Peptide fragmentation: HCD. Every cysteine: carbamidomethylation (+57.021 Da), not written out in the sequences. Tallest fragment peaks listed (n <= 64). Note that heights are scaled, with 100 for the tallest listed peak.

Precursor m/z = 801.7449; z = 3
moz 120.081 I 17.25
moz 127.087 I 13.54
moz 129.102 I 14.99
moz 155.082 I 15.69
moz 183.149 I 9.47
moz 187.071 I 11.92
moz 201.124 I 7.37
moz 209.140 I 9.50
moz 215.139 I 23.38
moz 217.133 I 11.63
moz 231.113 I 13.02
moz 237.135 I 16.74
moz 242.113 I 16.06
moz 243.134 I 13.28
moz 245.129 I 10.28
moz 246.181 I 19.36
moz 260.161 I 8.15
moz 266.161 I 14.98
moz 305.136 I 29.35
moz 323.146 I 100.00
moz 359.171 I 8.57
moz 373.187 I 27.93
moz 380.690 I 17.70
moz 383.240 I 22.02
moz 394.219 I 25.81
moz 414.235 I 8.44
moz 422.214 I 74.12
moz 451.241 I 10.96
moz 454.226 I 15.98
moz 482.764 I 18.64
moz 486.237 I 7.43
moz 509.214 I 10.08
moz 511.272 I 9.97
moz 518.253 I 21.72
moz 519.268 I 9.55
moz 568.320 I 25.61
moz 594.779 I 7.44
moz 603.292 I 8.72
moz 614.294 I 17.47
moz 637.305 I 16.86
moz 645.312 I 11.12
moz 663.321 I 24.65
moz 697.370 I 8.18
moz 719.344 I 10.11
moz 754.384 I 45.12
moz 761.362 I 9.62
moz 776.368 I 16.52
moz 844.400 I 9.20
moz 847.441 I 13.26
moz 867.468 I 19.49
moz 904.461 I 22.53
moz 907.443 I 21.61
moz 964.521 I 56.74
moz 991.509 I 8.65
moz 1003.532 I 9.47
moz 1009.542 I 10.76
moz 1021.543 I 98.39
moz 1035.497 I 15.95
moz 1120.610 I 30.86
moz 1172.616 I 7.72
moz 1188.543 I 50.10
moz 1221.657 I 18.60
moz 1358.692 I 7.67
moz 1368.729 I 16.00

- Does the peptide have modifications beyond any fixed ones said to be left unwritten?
  No modifications to list.

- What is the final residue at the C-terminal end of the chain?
  Valine, V.

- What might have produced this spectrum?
  GQHVPGSPFQFTVGPLGEGGAHKV
Reliability: 99%

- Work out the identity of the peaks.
  246.181 y2, 383.240 y3, 568.320 y6, 697.370 y7, 754.384 y8, 867.468 y9, 964.521 y10, 482.764 y10²⁺, 1021.543 y11, 511.272 y11²⁺, 1120.610 y12, 1221.657 y13, 1368.729 y14, 991.509 y20²⁺, 323.146 b3, 422.214 b4, 519.268 b5, 663.321 b7, 380.690 b8²⁺, 907.443 b9, 454.226 b9²⁺, 1035.497 b10, 518.253 b10²⁺, 1003.532 y11-H2O, 305.136 b3-H2O, 645.312 b7-H2O, 394.219 a4, 127.087 internal PG-CO, 155.082 internal PG, 187.071 internal GE, 201.124 internal TV, 209.140 internal HV-CO, 217.133 internal PF-CO, 237.135 internal HV, 242.113 internal PGS, 245.129 internal PF, 266.161 internal HK, 373.187 internal PFQ, 486.237 internal PGSPF, 614.294 internal PGSPFQ, 120.081 imm. F

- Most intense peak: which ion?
  At m/z 323.146: b3, corresponding to the first 3 residues (GQH), charge 1+.

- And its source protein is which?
  Filamin-A (FLNA, P21333), residues 2218 to 2241; it is shared, with other genes numbering 1.

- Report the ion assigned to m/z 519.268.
  The ion at m/z 519.268 is b5, corresponding to the first 5 residues (GQHVP), charge 1+.